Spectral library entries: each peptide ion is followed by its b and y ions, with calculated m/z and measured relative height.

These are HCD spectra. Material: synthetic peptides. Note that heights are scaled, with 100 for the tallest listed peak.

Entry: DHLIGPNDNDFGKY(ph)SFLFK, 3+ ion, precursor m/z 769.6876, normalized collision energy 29
253.093: 100 b2 / 366.177: 93 b3 / 914.901: 90 y15 2+ / 971.443: 77 y16 2+ / 1027.985: 36 y17 2+ / 479.261: 34 b4
886.390: 29 y14 2+ / 294.181: 26 y2 / 608.794: 17 y9 2+ / 723.329: 15 y11 2+ / 884.395: 10 y6 / 147.113: 8 y1
536.283: 6 b5

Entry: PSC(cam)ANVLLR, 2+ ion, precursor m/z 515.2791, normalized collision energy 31
932.498: 100 y8 / 845.466: 67 y7 / 685.436: 39 y6 / 614.398: 26 y5 / 185.092: 25 b2 / 175.119: 17 y1
401.287: 16 y3 / 500.355: 10 y4 / 288.203: 8 y2 / 345.123: 7 b3 / 423.237: 6 y7 2+ / 416.160: 5 b4
629.271: 4 b6 / 530.203: 3 b5 / 466.753: 1 y8 2+ / 742.355: 1 b7 / 855.439: 1 b8

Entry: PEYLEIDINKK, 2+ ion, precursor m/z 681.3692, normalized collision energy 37
227.103: 100 b2 / 390.166: 42 b3 / 389.251: 25 y3 / 502.335: 17 y4 / 275.208: 13 y2 / 617.362: 13 y5
859.488: 13 y7 / 730.446: 12 y6 / 972.572: 9 y8 / 1135.636: 9 y9 / 632.293: 7 b5 / 147.113: 6 y1
503.250: 6 b4 / 1264.678: 4 y10 / 745.377: 2 b6 / 860.404: 2 b7

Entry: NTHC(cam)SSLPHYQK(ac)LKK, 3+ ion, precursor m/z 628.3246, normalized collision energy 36
849.519: 100 y6 / 1083.631: 99 y8 / 542.319: 85 y8 2+ / 147.113: 83 y1 / 765.909: 56 y12 2+ / 493.793: 51 y7 2+
275.208: 48 y2 / 800.336: 34 b7 / 986.578: 34 y7 / 686.456: 31 y5 / 685.893: 19 y11 2+ / 353.157: 16 b3
558.397: 14 y4 / 687.252: 14 b6 / 748.341: 14 b12 2+ / 517.727: 12 b9 2+ / 834.438: 12 y13 2+ / 216.098: 10 b2
388.292: 10 y3

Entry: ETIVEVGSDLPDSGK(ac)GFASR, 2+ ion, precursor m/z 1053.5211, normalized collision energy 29
1063.517: 100 y10 / 1435.681: 63 y14 / 851.437: 35 y8 / 1176.601: 33 y11 / 344.182: 28 b3 / 1534.750: 21 y15
1378.660: 20 y13 / 572.293: 19 b5 / 443.250: 18 b4 / 1291.628: 16 y12 / 537.278: 15 y5 / 231.098: 13 b2
333.188: 10 y3 / 1663.792: 10 y16 / 262.151: 8 y2 / 671.361: 8 b6 / 764.405: 8 y7 / 175.119: 6 y1
532.262: 6 y10 2+ / 966.464: 5 y9 / 930.441: 4 b9 / 480.257: 3 y4 / 707.383: 2 y6 / 728.383: 2 b7
1043.526: 2 b10 / 1762.861: 2 y17

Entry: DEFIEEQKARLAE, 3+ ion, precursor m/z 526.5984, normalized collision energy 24
667.359: 100 y11 2+ / 593.825: 41 y10 2+ / 245.077: 31 b2 / 537.283: 22 y9 2+ / 392.145: 5 b3 / 148.060: 3 y1
472.762: 3 y8 2+ / 559.320: 2 y5 / 731.880: 1 y12 2+

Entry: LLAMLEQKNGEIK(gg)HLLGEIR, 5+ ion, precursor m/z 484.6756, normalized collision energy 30
664.373: 100 y16 3+ / 587.351: 51 y5 / 708.053: 43 y17 3+ / 474.267: 42 y4 / 288.203: 37 y2 / 746.915: 34 y12 2+
227.175: 30 b2 / 837.494: 29 y7 / 700.435: 27 y6 / 689.894: 25 y11 2+ / 626.678: 24 y15 3+ / 731.732: 23 y18 3+
540.320: 20 y8 2+ / 810.963: 20 y13 2+ / 419.251: 19 y7 2+ / 298.213: 17 b3 / 583.664: 16 y14 3+ / 874.992: 14 y14 2+
540.978: 13 y13 3+ / 596.862: 13 y9 2+ / 175.119: 11 y1 / 939.513: 9 y15 2+ / 661.383: 8 y10 2+ / 429.253: 6 b4
649.368: 4 b16 3+

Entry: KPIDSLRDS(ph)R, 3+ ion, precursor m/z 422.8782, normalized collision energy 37
175.119: 100 y1 / 226.155: 42 b2 / 541.298: 27 b5

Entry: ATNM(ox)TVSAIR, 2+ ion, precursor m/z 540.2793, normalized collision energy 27
454.237: 100 y8 2+ / 446.272: 97 y4 / 646.388: 96 y6 / 545.341: 65 y5 / 793.424: 35 y7 / 504.761: 32 y9 2+
907.467: 32 y8 / 173.092: 28 b2 / 175.119: 27 y1 / 359.240: 20 y3 / 287.135: 18 b3 / 434.170: 18 b4
288.203: 14 y2 / 397.215: 13 y7 2+ / 535.218: 6 b5 / 634.286: 4 b6